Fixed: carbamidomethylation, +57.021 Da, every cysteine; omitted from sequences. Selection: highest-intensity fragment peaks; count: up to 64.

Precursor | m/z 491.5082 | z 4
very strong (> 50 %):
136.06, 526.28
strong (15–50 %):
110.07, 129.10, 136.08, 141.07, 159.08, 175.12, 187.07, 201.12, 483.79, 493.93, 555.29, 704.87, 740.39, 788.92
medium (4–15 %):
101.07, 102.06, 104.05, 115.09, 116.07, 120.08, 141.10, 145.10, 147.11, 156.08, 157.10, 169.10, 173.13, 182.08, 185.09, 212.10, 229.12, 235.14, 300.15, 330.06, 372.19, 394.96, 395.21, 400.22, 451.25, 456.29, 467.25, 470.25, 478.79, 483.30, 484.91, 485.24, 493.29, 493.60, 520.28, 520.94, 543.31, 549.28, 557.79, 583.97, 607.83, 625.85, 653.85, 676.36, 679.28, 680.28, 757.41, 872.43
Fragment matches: 175.12: y1; 478.79: y9²⁺; 543.31: y10²⁺; 607.83: y11²⁺; 676.36: y12²⁺; 451.25: y12³⁺; 704.87: y13²⁺; 470.25: y13³⁺; 740.39: y14²⁺; 493.93: y14³⁺; 788.92: y15²⁺; 526.28: y15³⁺; 555.29: y16³⁺; 187.07: b2; 300.15: b3; 159.08: a2; 101.07: imm. Q; 102.06: imm. E; 110.07: imm. H
Likeliest peptide: ADLSPAGHEEAKRGGQALR
Reliability: very strong
Runners-up: none found
Mods: none | Molecular formula: C81H135N29O28 | Theoretical neutral mass: 1962.0031 Da | Mass error: +0.3 ppm | Matched intensity: 41% | Cleavages seen: 10 of 18 | Measured neutral mass: 1962.004 Da | Residues the ladder does not order: A1-D2, A11-L18

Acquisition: Origin (species): Homo sapiens. Fragmented using HCD.